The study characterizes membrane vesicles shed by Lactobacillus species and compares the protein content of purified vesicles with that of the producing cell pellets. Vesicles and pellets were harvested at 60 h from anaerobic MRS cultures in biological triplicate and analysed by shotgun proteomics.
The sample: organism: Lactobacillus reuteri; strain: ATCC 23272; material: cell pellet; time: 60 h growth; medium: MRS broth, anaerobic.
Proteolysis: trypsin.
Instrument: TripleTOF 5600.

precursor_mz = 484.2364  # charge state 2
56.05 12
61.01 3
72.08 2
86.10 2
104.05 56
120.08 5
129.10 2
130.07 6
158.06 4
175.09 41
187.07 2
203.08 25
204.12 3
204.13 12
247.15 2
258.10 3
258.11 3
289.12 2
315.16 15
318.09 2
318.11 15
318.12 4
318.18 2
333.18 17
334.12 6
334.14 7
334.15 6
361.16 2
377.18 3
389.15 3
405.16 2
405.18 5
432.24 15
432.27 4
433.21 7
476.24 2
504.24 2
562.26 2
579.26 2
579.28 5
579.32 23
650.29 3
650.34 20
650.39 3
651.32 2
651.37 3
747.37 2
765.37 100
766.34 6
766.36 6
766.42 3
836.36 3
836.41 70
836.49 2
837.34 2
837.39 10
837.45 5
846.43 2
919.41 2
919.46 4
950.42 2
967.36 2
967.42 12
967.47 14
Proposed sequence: MADAFVEGK (confidence 0.99)
Mods: none
Elemental formula: C42H66N10O14S
Calculated monoisotopic mass: 966.4481 Da
Precursor error: +10.5 ppm
Intensity explained: 74%
Cleavages seen: 7 of 8
Organism: Limosilactobacillus reuteri
Observed mass: 966.458 Da
Peak assignments:
Imm-V	72.08
Imm-M	104.05
Imm-F	120.08
y1-H2O+	129.10
a2+	175.09
int(AD)	187.07
b2+	203.08
y2+	204.13
int(FV)	247.15
int(ADA)	258.11
y3-H2O+	315.16
b3+	318.11
int(AFV)	318.18
y3+	333.18
int(DAF)	334.14
b4+	389.15
int(ADAF)	405.18
y4+	432.24
int(DAFV)	433.21
y5+	579.32
y6+	650.34
y7-H2O+	747.37
y7+	765.37
y8+	836.41